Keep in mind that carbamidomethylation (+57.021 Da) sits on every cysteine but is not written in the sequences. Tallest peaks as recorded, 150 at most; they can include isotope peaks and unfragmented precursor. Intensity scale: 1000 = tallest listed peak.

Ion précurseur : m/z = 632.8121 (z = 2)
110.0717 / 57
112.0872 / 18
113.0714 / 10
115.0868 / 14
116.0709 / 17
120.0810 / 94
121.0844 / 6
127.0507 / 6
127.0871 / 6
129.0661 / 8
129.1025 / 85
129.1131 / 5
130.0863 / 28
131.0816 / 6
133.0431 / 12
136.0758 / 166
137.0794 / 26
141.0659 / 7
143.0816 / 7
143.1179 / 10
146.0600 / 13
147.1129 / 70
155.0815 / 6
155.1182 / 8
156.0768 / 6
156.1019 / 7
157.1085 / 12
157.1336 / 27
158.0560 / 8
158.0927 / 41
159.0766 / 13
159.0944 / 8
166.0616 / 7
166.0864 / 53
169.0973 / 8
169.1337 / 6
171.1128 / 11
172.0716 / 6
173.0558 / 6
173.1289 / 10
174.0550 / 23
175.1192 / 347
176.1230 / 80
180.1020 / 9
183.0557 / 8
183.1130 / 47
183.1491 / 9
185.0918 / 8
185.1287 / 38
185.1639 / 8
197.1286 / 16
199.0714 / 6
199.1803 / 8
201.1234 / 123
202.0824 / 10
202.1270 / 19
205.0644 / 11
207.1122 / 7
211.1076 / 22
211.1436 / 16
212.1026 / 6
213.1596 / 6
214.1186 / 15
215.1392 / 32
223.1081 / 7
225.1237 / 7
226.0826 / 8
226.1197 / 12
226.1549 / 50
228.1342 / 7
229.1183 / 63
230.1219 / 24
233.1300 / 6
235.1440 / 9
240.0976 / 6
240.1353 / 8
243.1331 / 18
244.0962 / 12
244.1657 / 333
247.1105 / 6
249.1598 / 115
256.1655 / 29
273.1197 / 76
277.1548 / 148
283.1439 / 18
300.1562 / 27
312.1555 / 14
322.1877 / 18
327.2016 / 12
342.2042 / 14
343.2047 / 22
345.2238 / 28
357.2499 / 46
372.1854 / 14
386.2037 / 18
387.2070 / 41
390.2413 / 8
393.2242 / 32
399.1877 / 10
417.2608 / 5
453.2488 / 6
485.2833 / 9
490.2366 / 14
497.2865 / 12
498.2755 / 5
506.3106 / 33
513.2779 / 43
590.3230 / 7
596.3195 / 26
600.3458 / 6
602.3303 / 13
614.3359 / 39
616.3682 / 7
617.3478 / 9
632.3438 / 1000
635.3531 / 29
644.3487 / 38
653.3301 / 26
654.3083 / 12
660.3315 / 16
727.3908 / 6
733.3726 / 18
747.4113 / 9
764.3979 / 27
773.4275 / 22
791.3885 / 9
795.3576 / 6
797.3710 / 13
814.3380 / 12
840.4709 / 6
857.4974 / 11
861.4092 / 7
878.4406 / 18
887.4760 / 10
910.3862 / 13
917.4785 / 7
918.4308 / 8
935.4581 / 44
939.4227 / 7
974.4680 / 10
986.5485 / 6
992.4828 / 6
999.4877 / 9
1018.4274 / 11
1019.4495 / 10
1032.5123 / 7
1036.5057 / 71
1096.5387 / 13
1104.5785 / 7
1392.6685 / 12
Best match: EVTGNEELAFR
Match confidence: high, 99%
Theoretical neutral mass: 1263.6095 Da
Error: +0.1 ppm
Matched peaks: [(175.1192, "y1"), (322.1877, "y2"), (393.2242, "y3"), (506.3106, "y4"), (635.3531, "y5"), (764.3979, "y6"), (878.4406, "y7"), (935.4581, "y8"), (1036.5057, "y9"), (229.1183, "b2"), (157.1085, "y1-H2O"), (158.0927, "y1-NH3"), (617.3478, "y5-H2O"), (861.4092, "y7-NH3"), (918.4308, "y8-NH3"), (211.1076, "b2-H2O"), (312.1555, "b3-H2O"), (201.1234, "a2"), (273.1197, "internal-TGN"), (372.1854, "internal-VTGN"), (112.0872, "immonium R-NH3"), (120.0810, "immonium F"), (129.1131, "immonium R"), (121.0844, "immonium F isotope"), (159.0944, "y1-NH3 isotope"), (176.1230, "y1 isotope"), (202.1270, "a2 isotope"), (230.1219, "b2 isotope")]

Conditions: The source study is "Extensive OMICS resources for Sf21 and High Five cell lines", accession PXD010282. Species in the dataset: Spodoptera frugiperda and Trichoplusia ni. Sample details: strain: Sf21; material: cells; extract: tryptic peptides, high pH reversed-phase prefractionated; method: MaxQuant Andromeda peak list, HCD FTMS. The sample was digested using trypsin. Charge deconvolution was applied to those fragments whose charge was readable.